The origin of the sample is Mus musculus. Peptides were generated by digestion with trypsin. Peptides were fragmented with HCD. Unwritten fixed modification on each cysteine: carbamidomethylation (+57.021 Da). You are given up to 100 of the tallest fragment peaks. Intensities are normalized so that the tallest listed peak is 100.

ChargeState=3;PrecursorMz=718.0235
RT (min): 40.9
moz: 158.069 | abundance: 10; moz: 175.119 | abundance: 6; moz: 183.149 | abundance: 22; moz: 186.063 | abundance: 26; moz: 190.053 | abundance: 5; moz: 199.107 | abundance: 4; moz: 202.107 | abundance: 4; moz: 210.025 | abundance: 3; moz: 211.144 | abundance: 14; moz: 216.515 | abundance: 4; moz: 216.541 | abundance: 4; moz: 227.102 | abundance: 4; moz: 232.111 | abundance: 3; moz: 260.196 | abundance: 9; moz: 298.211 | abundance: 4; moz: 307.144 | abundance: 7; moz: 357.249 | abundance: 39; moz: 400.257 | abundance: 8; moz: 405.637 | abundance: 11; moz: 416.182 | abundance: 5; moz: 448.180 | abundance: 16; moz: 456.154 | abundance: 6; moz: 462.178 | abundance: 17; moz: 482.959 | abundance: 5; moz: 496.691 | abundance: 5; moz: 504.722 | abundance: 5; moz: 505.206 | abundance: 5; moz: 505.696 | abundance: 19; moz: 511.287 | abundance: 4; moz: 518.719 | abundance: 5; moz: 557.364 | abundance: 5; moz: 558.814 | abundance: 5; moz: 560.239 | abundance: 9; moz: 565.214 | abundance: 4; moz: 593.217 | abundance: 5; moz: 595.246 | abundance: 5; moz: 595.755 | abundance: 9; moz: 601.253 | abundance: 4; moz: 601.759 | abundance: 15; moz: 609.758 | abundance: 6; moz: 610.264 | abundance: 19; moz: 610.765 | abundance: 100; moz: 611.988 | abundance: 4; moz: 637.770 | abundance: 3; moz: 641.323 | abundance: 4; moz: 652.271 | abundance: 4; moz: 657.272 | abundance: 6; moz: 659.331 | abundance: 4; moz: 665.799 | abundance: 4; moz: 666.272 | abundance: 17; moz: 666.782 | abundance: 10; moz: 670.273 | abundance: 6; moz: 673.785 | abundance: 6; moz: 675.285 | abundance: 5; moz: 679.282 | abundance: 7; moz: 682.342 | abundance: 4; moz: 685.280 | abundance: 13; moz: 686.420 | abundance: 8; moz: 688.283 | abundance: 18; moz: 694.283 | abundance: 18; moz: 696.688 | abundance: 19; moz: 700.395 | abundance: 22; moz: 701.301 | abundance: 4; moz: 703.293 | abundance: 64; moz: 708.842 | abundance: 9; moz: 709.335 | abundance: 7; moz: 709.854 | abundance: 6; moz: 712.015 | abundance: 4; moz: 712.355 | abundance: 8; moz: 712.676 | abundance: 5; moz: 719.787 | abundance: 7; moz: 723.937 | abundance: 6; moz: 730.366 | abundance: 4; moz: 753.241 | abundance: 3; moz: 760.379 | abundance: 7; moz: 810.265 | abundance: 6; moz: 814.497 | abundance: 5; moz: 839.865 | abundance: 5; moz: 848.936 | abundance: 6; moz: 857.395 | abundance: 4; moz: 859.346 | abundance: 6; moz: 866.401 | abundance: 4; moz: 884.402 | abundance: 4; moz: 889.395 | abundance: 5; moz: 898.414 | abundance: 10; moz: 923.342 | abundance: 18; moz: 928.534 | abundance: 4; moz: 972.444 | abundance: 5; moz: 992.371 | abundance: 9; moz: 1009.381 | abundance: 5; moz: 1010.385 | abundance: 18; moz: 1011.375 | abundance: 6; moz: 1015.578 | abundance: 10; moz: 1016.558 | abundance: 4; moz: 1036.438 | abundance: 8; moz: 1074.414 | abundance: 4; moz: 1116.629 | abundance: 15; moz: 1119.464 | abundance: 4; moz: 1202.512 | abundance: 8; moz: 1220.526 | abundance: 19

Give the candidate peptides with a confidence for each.
#1 (+42.01)-M(+15.99)EHHCGLITSNKETVPLK | 99%

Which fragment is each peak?
mz,ion
190.053,b1
260.196,y2
357.249,y3
405.637,b6++
456.154,b3
462.178,b7++
518.719,b8++
557.364,y5
558.814,y10++
560.239,b9-H2O++
565.214,a4
593.217,b4
611.988,y16+++
696.688,parent-CH4SO+++
712.015,parent-H2O+++
712.355,parent-NH3+++
753.241,b5
810.265,b6
814.497,y7
839.865,b14-H2O++
859.346,b7-CH4SO
889.395,b15-H2O++
898.414,b15++
923.342,b7
928.534,y8
1015.578,y9
1036.438,b8
1116.629,y10
1119.464,b9-H2O